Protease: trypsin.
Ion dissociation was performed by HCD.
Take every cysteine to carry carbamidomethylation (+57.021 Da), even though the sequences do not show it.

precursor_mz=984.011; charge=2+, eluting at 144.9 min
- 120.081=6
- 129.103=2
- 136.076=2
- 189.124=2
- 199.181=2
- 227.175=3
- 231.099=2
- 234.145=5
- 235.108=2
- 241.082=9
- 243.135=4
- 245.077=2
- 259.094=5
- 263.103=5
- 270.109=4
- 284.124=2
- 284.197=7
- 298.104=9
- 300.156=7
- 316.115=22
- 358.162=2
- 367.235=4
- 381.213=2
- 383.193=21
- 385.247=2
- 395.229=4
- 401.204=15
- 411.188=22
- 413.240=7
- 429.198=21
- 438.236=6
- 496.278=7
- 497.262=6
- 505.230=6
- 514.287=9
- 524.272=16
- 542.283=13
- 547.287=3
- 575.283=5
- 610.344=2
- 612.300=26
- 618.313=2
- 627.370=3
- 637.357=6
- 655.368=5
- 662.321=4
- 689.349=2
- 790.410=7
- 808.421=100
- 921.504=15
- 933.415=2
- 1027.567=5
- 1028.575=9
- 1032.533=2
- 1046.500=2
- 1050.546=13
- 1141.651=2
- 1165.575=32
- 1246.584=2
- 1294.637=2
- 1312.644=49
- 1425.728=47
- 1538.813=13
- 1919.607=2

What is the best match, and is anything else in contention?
{"EEGLILFDQ(deam)IPVSSGFSK": "confident, 99%"}

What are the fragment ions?
y2+ 234.145
y3+ 381.213
y4+ 438.236
y6+ 612.300
y8+ 808.421
y9+ 921.504
y10+ 1050.546
y11+ 1165.575
y12+ 1312.644
y13+ 1425.728
y14+ 1538.813
b2+ 259.094
b3+ 316.115
b4+ 429.198
b5+ 542.283
b6+ 655.368
b9+ 1046.500
y1-H2O+ 129.103
y8-H2O+ 790.410
y10-H2O+ 1032.533
y12-H2O+ 1294.637
b2-H2O+ 241.082
b3-H2O+ 298.104
b4-H2O+ 411.188
b5-H2O+ 524.272
b6-H2O+ 637.357
a2+ 231.099
a4+ 401.204
a5+ 514.287
a6+ 627.370
int(LI-CO) 199.181
int(LI) 227.175
int(FS) 235.108
int(Q(deam)I) 243.135
int(DQ(deam)) 245.077
int(FD) 263.103
int(GLI) 284.197
int(EGL) 300.156
int(DQ(deam)I) 358.162
int(EGLI) 413.240
int(LFDQ(deam)) 505.230
int(PVSSGF) 575.283
imm. F 120.081

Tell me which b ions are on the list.
b2, b3, b4, b5, b6 and b9.